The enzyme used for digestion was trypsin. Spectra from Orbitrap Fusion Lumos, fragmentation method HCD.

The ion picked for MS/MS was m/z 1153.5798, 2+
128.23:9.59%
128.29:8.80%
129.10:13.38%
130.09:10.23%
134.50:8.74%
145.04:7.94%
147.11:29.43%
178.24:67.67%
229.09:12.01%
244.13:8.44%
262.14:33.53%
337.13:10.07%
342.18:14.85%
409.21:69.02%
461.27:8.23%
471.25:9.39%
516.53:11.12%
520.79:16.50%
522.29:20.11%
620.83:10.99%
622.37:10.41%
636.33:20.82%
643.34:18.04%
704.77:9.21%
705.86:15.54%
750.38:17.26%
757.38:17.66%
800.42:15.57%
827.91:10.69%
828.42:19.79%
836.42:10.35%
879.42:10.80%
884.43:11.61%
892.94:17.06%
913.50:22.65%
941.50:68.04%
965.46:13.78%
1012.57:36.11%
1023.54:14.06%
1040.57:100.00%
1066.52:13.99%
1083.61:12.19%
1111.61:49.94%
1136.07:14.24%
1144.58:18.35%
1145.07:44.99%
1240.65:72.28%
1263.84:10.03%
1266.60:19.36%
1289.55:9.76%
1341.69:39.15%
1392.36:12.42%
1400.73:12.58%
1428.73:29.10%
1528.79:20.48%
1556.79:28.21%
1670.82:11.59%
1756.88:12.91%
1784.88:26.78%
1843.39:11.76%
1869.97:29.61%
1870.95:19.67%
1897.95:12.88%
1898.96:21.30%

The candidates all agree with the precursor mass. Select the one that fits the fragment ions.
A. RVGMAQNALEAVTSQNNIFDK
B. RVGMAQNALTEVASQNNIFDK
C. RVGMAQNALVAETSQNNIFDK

RVGMAQNALVAETSQNNIFDK, choice C. Tally of matched b and y ions: 21 for A, 18 for B and 25 for C.

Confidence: 0.99
Annotated peaks: [(147.11, "y1+"), (262.14, "y2+"), (409.21, "y3+"), (522.29, "y4+"), (636.33, "y5+"), (750.38, "y6+"), (965.46, "y8+"), (1066.52, "y9+"), (1266.60, "y11+"), (643.34, "b6+"), (757.38, "b7+"), (828.42, "b8+"), (941.50, "b9+"), (1040.57, "b10+"), (520.79, "b10++"), (1111.61, "b11+"), (1240.65, "b12+"), (620.83, "b12++"), (1341.69, "b13+"), (1428.73, "b14+"), (1556.79, "b15+"), (1670.82, "b16+"), (1784.88, "b17+"), (892.94, "b17++"), (1897.95, "b18+"), (129.10, "y1-H2O+"), (130.09, "y1-NH3+"), (244.13, "y2-H2O+"), (1023.54, "b10-NH3+"), (705.86, "b14-H2O++"), (884.43, "b17-NH3++"), (800.42, "a8+"), (913.50, "a9+"), (1012.57, "a10+"), (1083.61, "a11+"), (1400.73, "a14+"), (1528.79, "a15+"), (1756.88, "a17+"), (1869.97, "a18+"), (1144.58, "prec-H2O++"), (1145.07, "prec-NH3++"), (229.09, "NN internal"), (342.18, "NNI internal"), (1898.96, "b18+ isotope")]